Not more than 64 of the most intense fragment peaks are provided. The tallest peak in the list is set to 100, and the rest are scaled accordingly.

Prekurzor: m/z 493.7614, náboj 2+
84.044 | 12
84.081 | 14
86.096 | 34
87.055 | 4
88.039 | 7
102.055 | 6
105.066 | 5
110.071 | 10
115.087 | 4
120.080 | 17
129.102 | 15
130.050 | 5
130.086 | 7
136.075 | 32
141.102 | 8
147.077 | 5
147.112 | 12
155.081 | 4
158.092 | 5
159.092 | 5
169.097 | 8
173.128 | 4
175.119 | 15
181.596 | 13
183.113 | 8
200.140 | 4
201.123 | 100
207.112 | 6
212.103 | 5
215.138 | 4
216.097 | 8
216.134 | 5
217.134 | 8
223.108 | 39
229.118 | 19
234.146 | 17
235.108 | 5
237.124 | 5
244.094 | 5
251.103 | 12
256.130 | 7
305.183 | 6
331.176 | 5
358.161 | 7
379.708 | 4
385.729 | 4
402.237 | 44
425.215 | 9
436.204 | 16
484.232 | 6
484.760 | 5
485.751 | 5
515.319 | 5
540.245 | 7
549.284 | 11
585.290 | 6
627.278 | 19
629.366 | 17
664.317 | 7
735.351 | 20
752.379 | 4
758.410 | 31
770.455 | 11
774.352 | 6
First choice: DLENLPASK
Confidence in the match: very strong
Modified residues: none
Precursor mass error: +0.2 ppm
Explained intensity: 54%
From protein: Actin-related protein 2/3 complex subunit 2 (ARPC2, O15144)
Precursor neutral mass: 985.508 Da
Cleavage: one end was not made by the enzyme
Order not shown by the fragments: D1-L2
Fragment matches:
m/z 84.044: E-H2O immonium
m/z 84.081: K-NH3 immonium
m/z 86.096: L/I immonium
m/z 87.055: N immonium
m/z 88.039: a1
m/z 102.055: E immonium
m/z 129.102: y1-H2O
m/z 130.086: y1-NH3
m/z 141.102: internal-PA-CO
m/z 147.112: y1
m/z 169.097: internal-PA
m/z 201.123: a2
m/z 216.097: internal-EN-CO
m/z 216.134: y2-H2O
m/z 229.118: b2
m/z 234.146: y2
m/z 244.094: internal-EN
m/z 256.130: internal-PAS
m/z 305.183: y3
m/z 358.161: b3
m/z 379.708: y7++
m/z 402.237: y4
m/z 484.760: prec-H2O++
m/z 515.319: y5
m/z 585.290: b5
m/z 629.366: y6
m/z 758.410: y7

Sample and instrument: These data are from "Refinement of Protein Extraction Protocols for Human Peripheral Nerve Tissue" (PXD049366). Organism(s): Homo sapiens. Sample conditions: material: sural nerve tissue, fresh frozen; extract: RIPA buffer then 8 M urea, Bullet Blender; dose: 10000 µg tissue. Peptides were generated by digestion with trypsin. Mass spectrometer Orbitrap Eclipse, fragmentation HCD.